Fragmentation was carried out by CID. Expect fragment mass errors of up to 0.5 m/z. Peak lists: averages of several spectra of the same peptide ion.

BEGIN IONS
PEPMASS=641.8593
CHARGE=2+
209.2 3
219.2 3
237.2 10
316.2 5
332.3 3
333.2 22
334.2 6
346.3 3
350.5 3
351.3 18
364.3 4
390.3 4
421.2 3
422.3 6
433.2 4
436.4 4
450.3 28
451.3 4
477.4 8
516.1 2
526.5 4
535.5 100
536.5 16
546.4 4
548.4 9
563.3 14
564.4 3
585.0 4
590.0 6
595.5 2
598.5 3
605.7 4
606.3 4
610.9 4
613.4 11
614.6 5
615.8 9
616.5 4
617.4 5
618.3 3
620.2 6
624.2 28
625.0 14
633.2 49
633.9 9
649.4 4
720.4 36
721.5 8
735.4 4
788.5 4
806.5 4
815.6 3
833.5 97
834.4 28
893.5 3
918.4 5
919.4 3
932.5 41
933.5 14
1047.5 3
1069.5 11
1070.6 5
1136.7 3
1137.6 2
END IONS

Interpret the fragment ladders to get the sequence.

Precursor: m/z 641.8593; charge: 2+; neutral mass: 1281.704 Da.

From a start of water plus a proton (19.018), the y ions read from the C-terminal end:
y 390.3: +371.3 = an unresolved gap
y 477.4: +87.1 = S
y 548.4: +71.0 = A
y 649.4: +101.0 = T
y 720.4: +71.0 = A
y 833.5: +113.1 = L/I
y 932.5: +99.0 = V
y 1069.5: +137.0 = H
The last y ion falls 213.2 short of MH+, which corresponds to a gap, perhaps G + R, or N + V

Take a proton (1.007) as the start and read the b series from the N-terminus:
b 351.3: +350.3 = an unresolved gap
b 450.3: +99.0 = V
b 563.3: +113.0 = L/I
b 735.4: +172.1 = a gap, perhaps A + T, or D + G
b 806.5: +71.1 = A
b 893.5: +87.0 = S
b 1136.7: +243.2 = a gap, perhaps D + K/Q, or E + N, or G + W, or R + S
Remainder from the last b ion to MH+ minus water: 128.0 = K/Q

What the steps support is (213.2 Da)HVLATAS(243.2 Da)(K/Q); they leave the rest open. Read L as L or I.

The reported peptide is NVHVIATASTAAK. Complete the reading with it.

- NV: calculated 213.111, observed 213.2
- TAA: calculated 243.122, observed 243.2
The peptide's calculated mass is 1281.704 Da.

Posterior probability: 0.99
Matched peaks: 390.3 -> y4, 477.4 -> y5, 548.4 -> y6, 649.4 -> y7, 720.4 -> y8, 833.5 -> y9, 932.5 -> y10, 1069.5 -> y11, 535.5 -> y11(2+), 585.0 -> y12(2+), 351.3 -> b3, 450.3 -> b4, 563.3 -> b5, 735.4 -> b7, 806.5 -> b8, 893.5 -> b9, 1136.7 -> b12, 815.6 -> y9-H2O, 333.2 -> b3-H2O, 433.2 -> b4-NH3, 546.4 -> b5-NH3, 616.5 -> b6-H2O, 617.4 -> b6-NH3, 788.5 -> b8-H2O, 1047.5 -> b11-H2O, 422.3 -> a4, 633.2 -> prec-H2O(2+), 451.3 -> b4 isotope, 564.4 -> b5 isotope, 721.5 -> y8 isotope, 834.4 -> y9 isotope, 933.5 -> y10 isotope, 1070.6 -> y11 isotope